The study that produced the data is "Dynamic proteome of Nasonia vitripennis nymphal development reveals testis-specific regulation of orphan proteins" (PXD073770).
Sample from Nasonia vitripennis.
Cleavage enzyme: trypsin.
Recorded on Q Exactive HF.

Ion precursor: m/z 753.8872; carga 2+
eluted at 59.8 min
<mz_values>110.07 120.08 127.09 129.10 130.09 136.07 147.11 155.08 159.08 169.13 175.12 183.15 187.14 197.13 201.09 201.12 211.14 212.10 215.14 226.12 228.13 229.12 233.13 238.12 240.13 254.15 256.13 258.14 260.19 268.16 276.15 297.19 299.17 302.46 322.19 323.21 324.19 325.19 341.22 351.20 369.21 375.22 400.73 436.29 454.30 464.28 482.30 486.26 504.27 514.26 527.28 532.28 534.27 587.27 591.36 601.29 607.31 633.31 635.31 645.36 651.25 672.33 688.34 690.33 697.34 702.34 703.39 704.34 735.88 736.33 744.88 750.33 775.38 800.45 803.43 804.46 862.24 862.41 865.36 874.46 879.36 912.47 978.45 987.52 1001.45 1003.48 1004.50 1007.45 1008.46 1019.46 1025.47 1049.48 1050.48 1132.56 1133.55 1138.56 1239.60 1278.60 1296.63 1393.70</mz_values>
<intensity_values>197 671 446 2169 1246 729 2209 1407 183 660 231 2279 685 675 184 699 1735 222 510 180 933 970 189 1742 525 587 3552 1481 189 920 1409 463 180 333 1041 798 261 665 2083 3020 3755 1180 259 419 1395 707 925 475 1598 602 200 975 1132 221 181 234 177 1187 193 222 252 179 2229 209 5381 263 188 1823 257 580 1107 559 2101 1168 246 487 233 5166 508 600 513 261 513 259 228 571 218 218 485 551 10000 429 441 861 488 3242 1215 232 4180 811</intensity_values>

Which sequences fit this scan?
{"LPGTIYSAAEEVEK": "confident, 99%"}

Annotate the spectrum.
internal-PG-28 (127.09), y(1)-18 (129.10), y(1)-17 (130.09), Imm-Y (136.07), y(1) (147.11), internal-PG (155.08), internal-GT (159.08), a(2) (183.15), internal-TI-28 (187.14), internal-TI-18 (197.13), internal-AE (201.09), internal-EV-28 (201.12), b(2) (211.14), internal-TI (215.14), internal-EV (229.12), internal-PGT-18 (238.12), internal-PGT (256.13), y(2)-18 (258.14), b(3) (268.16), y(2) (276.15), a(4) (341.22), b(4)-18 (351.20), b(4) (369.21), y(3) (375.22), a(5) (454.30), b(5)-18 (464.28), b(5) (482.30), y(4)-18 (486.26), y(4) (504.27), internal-PGTIY (532.28), y(5) (633.31), b(6) (645.36), y(13)-18^2 (688.34), y(13)^2 (697.34), y(6) (704.34), prec-18^2 (744.88), y(7) (775.38), b(8) (803.43), y(8) (862.41), b(9) (874.46), y(9)-17 (1008.46), y(9) (1025.47), b(11) (1132.56), y(10) (1138.56), y(11) (1239.60), y(12)-18 (1278.60), y(12) (1296.63)

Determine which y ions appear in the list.
y1, y2, y3, y4, y5, y6, y7, y8, y9, y10, y11, y12 and y13.

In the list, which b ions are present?
b2, b3, b4, b5, b6, b8, b9 and b11.